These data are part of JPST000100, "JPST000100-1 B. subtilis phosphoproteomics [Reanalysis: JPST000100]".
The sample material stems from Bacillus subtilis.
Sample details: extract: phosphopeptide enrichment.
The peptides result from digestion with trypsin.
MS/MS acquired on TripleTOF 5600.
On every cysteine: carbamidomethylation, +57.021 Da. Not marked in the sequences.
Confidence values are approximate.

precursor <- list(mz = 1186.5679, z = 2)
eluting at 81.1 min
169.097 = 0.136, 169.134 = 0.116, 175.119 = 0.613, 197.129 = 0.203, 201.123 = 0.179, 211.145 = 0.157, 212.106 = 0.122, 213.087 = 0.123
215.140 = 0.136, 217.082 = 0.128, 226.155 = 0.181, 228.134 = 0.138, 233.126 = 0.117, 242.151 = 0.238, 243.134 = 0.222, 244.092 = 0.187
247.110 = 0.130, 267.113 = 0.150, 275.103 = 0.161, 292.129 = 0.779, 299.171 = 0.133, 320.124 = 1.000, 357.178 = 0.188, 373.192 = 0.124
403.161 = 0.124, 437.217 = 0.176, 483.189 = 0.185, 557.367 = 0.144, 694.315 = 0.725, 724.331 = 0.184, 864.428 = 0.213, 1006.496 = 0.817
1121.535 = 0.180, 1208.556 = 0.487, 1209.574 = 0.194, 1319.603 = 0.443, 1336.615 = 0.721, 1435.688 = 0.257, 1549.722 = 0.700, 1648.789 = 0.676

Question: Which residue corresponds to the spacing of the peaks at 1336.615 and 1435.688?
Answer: That is a gap of 99.073, so it matches valine (V) (residue mass 99.068).

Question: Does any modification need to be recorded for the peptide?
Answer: No reportable modification.

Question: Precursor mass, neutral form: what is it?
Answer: 2371.121 Da, the result of (m/z minus 1.00728) times 2.

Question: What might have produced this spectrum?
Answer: DGFYQIVNVQSDAAAVQEFDR (0.99)

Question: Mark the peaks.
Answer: b3 (320.124); y9 (1006.496); a3 (292.129); y5 (694.315); y12 (1336.615); y14 (1549.722); y15 (1648.789); y1 (175.119); y11 (1208.556); y13 (1435.688); internal QI (242.151); y7 (864.428); internal VQE (357.178); b4 (483.189); b6 (724.331); y10 (1121.535); y3 (437.217); internal VQ (228.134); internal AVQ (299.171)

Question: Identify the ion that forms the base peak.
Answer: m/z 320.124 is identified as b3, representing the first 3 residues (DGF), charge 1+.

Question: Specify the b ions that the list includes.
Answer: b3, b4 and b6.

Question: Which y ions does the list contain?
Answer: y1, y3, y5, y7, y9, y10, y11, y12, y13, y14 and y15.